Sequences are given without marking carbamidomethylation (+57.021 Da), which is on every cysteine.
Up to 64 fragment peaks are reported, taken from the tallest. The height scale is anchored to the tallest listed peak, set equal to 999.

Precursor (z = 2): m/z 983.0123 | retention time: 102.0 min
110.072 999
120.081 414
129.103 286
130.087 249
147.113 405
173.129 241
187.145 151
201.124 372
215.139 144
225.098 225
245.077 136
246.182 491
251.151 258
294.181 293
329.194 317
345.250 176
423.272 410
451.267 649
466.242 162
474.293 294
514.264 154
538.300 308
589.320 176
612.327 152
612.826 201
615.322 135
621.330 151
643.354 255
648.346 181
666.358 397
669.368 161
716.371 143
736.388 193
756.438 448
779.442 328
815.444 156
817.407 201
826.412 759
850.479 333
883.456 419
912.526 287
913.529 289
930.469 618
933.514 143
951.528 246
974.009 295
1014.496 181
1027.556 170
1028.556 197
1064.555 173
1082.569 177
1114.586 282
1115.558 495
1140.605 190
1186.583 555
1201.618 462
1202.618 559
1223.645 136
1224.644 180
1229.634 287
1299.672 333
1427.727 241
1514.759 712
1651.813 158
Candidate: SLLHSQLATMFFDEVVK
ID confidence: very strong
Elemental formula: C90H141N21O26S
Monoisotopic mass: 1964.0077 Da
Precursor error: +1.2 ppm
Stretches of unproven order: S1-L2
Fragment matches:
| m/z | ion |
|---|---|
| 147.113 | y1 +K |
| 246.182 | y2 +V |
| 345.250 | y3 +V |
| 474.293 | y4 +E |
| 589.320 | y5 +D |
| 736.388 | y6 +F |
| 883.456 | y7 +F |
| 1014.496 | y8 +M |
| 1186.583 | y10 +AT |
| 1299.672 | y11 +L |
| 1427.727 | y12 +Q |
| 1514.759 | y13 +S |
| 1651.813 | y14 +H |
| 826.412 | y14++ |
| 201.124 | b2 +SL |
| 451.267 | b4 +LH |
| 538.300 | b5 +S |
| 666.358 | b6 +Q |
| 779.442 | b7 +L |
| 850.479 | b8 +A |
| 951.528 | b9 +T |
| 1082.569 | b10 +M |
| 1229.634 | b11 +F |
| 615.322 | b11++ |
| 129.103 | y1-H2O |
| 130.087 | y1-NH3 |
| 817.407 | y14-H2O++ |
| 648.346 | b6-H2O |
| 933.514 | b9-H2O |
| 1064.555 | b10-H2O |
| 173.129 | a2 |
| 423.272 | a4 |
| 974.009 | parent-H2O++ |
| 225.098 | int HS |
| 245.077 | int DE |
| 251.151 | int LH |
| 466.242 | int LHSQ |
| 110.072 | imm(H) |
| 120.081 | imm(F) |

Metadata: The sample material stems from Homo sapiens. Proteolytic enzyme: trypsin. For these spectra the fragmentation method was HCD.